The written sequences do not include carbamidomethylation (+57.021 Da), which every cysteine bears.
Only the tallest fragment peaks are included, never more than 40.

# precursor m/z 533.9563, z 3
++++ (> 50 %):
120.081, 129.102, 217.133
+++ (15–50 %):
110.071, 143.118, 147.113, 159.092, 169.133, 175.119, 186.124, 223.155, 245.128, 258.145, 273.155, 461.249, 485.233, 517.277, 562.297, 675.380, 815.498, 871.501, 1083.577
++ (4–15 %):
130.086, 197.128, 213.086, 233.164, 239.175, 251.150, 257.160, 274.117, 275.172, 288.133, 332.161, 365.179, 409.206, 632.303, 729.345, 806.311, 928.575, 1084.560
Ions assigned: 147.11 is y1 | 275.17 is y2 | 461.25 is y3 | 562.30 is y4 | 675.38 is y5 | 871.50 is y7 | 1083.58 is y9 | 245.13 is b2 | 332.16 is b3 | 517.28 is b5 | 729.35 is b7 | 365.18 is b7^2 | 129.10 is y1-H2O | 130.09 is y1-NH3 | 257.16 is y2-H2O | 258.15 is y2-NH3 | 217.13 is a2 | 169.13 is PV-CO internal | 186.12 is GK internal | 197.13 is PV internal | 213.09 is PD internal | 273.16 is SGK internal | 288.13 is TW internal | 409.21 is PDPV internal | 120.08 is immonium F | 159.09 is immonium W
Suggested sequence: PFSGKPDPVITWQK [99%]
Error: +0.9 ppm
Intensity explained: 75%
Backbone bonds with an ion: 9 of 13
Protein match: Titin (TTN, Q8WZ42)
Taxon: Homo sapiens
Measured neutral mass: 1598.847 Da
Order not fixed by the main ion series: P1-F2, G4-K5, P6-D7, P8-V9

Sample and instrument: Sample origin: Homo sapiens. Recorded for this sample: clinical group: histologically normal; time: adult; material: heart; extract: SDS-PAGE gel protein fractionation; method: gel fractionation, LTQ Orbitrap Elite; fraction: 02. The experiment used HCD for fragmentation.